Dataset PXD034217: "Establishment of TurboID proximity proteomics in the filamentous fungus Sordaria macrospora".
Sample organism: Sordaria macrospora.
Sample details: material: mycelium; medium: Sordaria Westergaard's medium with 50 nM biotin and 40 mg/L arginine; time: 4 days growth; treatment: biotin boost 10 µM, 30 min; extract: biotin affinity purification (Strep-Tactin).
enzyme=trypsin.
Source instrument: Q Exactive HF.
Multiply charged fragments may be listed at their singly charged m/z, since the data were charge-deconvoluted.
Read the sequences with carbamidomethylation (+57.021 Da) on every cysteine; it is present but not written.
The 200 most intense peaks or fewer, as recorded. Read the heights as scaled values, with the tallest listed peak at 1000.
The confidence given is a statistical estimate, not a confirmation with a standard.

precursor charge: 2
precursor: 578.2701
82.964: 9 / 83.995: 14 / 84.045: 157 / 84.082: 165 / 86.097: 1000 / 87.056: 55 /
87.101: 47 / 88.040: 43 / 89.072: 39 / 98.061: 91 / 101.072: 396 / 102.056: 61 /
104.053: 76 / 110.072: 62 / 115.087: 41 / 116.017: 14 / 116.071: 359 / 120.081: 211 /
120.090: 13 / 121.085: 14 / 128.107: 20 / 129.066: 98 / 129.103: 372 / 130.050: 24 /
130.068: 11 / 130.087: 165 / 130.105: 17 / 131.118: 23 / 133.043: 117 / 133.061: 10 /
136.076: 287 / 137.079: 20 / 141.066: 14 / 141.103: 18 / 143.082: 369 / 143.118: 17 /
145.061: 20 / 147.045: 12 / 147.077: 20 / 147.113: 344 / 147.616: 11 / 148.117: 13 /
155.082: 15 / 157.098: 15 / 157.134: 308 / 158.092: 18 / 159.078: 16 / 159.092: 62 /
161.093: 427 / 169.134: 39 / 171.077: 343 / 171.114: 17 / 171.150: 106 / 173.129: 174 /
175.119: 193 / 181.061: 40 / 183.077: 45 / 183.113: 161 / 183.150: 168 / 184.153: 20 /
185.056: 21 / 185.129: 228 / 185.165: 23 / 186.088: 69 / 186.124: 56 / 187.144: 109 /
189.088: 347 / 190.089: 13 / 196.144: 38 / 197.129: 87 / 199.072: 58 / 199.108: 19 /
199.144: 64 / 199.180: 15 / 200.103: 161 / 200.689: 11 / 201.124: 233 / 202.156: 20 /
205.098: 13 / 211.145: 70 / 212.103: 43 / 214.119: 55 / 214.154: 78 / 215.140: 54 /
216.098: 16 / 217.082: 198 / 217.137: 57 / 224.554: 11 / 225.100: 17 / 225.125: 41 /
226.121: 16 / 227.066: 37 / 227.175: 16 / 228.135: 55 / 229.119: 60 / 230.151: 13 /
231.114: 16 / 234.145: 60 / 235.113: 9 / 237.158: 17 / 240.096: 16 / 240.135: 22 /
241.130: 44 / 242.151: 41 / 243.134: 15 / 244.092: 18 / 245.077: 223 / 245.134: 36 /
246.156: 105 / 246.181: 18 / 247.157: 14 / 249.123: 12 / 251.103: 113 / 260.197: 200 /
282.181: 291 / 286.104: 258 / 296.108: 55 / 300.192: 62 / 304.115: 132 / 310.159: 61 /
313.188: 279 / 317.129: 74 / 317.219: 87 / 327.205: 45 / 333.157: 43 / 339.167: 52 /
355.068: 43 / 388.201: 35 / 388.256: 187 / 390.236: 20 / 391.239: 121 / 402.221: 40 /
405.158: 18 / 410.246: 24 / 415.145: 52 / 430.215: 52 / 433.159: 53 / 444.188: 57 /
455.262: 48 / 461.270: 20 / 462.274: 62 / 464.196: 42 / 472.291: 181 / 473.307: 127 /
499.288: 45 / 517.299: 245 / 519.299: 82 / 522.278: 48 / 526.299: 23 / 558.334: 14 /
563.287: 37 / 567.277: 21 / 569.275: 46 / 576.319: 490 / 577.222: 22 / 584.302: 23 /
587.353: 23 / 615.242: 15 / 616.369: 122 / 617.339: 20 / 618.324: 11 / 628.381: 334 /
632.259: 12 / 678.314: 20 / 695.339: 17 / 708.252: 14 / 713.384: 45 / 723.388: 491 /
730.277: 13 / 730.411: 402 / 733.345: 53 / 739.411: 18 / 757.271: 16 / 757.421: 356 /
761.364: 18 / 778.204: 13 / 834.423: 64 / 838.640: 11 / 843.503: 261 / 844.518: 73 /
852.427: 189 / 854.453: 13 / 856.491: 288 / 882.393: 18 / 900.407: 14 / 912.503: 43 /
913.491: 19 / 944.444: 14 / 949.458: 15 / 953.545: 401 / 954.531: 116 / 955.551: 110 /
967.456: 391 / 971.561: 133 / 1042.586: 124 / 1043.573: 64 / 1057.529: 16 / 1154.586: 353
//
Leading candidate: STDEFGGAMLK
Confidence: firm, 99%
Elemental formula: C49H78N12O18S | Precursor error: -1.8 ppm | Cleavages seen: 9 of 10 | Organism: Sordaria macrospora | Measured neutral mass: 1154.526 Da
Ion assignments: 84.045 is imm. E-H2O, 84.082 is imm. K-NH3, 86.097 is imm. L/I, 87.101 is imm. L/I M+1, 88.040 is imm. D, 102.056 is imm. E, 104.053 is imm. M, 120.081 is imm. F, 121.085 is imm. F M+1, 129.103 is y(1)-H2O, 130.087 is y(1)-NH3, 147.113 is y(1), 148.117 is y(1) M+1, 161.093 is a(2), 171.077 is b(2)-H2O, 186.088 is int GGA, 189.088 is b(2), 190.089 is b(2) M+1, 260.197 is y(2), 286.104 is b(3)-H2O, 304.115 is b(3), 317.129 is int GGAM, 333.157 is int FGGA, 391.239 is y(3), 415.145 is b(4)-H2O, 433.159 is b(4), 462.274 is y(4), 519.299 is y(5), 576.319 is y(6), 723.388 is y(7), 834.423 is y(8)-H2O, 852.427 is y(8), 967.456 is y(9)